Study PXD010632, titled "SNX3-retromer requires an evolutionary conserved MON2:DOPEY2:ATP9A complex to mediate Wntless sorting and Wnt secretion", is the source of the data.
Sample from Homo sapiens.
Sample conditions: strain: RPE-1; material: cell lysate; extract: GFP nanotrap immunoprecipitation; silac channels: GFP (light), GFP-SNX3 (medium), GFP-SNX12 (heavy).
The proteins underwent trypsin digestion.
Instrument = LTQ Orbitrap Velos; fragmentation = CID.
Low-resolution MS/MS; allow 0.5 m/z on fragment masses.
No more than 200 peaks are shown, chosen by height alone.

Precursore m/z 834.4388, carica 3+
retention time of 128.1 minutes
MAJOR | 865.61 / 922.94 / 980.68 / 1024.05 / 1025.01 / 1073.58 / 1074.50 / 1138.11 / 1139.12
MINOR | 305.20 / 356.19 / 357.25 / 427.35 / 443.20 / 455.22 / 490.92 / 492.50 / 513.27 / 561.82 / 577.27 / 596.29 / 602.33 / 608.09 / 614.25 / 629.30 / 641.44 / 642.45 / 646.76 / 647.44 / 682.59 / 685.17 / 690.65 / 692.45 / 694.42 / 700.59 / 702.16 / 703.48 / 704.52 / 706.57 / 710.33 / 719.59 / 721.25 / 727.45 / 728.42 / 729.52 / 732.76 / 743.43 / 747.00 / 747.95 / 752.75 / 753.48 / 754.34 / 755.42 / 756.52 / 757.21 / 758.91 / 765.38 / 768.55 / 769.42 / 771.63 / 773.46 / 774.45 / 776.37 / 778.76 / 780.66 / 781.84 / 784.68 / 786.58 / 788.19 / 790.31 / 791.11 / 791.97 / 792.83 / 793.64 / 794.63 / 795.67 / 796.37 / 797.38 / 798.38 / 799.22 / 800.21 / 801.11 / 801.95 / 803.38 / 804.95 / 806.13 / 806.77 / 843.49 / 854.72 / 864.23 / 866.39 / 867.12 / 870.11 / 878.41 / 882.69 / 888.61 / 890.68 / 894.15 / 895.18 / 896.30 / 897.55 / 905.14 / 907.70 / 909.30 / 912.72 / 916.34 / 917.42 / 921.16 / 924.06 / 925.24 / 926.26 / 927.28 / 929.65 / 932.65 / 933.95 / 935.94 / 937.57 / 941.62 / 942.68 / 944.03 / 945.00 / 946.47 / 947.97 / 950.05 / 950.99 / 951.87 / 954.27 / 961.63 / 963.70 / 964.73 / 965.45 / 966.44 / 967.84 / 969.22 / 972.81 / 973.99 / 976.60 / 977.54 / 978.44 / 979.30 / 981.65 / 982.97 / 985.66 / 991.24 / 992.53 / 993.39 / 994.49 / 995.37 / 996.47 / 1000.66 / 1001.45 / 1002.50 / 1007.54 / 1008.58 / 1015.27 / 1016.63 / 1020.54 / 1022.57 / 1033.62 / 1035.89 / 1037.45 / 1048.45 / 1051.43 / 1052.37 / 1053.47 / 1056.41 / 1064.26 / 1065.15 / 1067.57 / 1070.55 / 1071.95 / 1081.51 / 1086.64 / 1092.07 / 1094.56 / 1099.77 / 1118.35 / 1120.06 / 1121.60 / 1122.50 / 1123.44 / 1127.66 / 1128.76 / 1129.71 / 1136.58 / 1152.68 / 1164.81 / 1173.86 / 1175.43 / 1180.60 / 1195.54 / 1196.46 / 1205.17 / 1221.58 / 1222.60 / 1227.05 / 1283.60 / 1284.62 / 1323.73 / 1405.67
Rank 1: LLEVSDDPQVLAVAAHDVGEYVR(+6.02) 0.99
Elemental formula: C104[13C]6H175N29O37
Explained intensity: 36%
Cleavages seen: 12 of 22
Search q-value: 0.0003
Protein: V-type proton ATPase subunit H (ATP6V1H, Q9UI12)
Protein's organism: Homo sapiens
Residues whose order the peaks leave open: S5-D6, P8-V10, L11-A12, A15-H16, V18-E20, Y21-R23
Matched peaks:
443.20	y3
728.42	y6
843.49	y7
1051.43	y9
1122.50	y10
1221.58	y11
1405.67	y13
865.61	y16(2+)
922.94	y17(2+)
1024.05	y19(2+)
1073.58	y20(2+)
1138.11	y21(2+)
356.19	b3
980.68	y18(2+) or y8
729.52	y6 13C
1052.37	y9 13C
1123.44	y10 13C
1222.60	y11 13C